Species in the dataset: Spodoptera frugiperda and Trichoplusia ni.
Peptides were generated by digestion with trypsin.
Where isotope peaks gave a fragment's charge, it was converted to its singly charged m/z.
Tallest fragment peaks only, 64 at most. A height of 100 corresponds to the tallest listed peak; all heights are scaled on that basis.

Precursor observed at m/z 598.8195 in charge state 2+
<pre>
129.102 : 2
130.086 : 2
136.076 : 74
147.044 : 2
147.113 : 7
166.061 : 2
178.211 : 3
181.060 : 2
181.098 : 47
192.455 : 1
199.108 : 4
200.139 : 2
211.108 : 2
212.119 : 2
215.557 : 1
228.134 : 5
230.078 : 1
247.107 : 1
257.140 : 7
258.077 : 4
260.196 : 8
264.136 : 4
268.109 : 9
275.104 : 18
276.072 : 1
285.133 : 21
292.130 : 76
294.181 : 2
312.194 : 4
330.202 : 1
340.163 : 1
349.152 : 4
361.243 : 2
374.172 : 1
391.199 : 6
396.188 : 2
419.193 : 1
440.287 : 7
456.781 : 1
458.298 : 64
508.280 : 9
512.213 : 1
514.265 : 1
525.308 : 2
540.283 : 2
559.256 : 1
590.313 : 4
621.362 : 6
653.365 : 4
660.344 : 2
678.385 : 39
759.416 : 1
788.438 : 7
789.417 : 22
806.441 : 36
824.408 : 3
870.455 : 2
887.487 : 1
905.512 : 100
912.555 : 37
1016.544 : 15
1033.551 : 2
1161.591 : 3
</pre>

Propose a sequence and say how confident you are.
YQVQGYPTIK
Reliability: 99%

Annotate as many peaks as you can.
147.113 [y1]; 260.196 [y2]; 361.243 [y3]; 458.298 [y4]; 621.362 [y5]; 678.385 [y6]; 806.441 [y7]; 905.512 [y8]; 292.130 [b2]; 391.199 [b3]; 129.102 [y1-18]; 130.086 [y1-17]; 440.287 [y4-18]; 788.438 [y7-18]; 789.417 [y7-17]; 1016.544 [y9-17]; 508.280 [y9-18^2]; 275.104 [b2-17]; 374.172 [b3-17]; 559.256 [b5-17]; 264.136 [a2]; 590.313 [parent-17^2]; 181.098 [internal PT-18]; 199.108 [internal PT]; 200.139 [internal QV-28]; 228.134 [internal QV]; 294.181 [internal PTI-18]; 312.194 [internal PTI]; 349.152 [internal QGY]; 419.193 [internal GYPT]; 136.076 [imm. Y]

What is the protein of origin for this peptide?
protein disulfide-isomerase (LOC113496778, A0A7E5VUT9, Trichoplusia ni), residues 217 to 226.

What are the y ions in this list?
y1, y2, y3, y4, y5, y6, y7 and y8.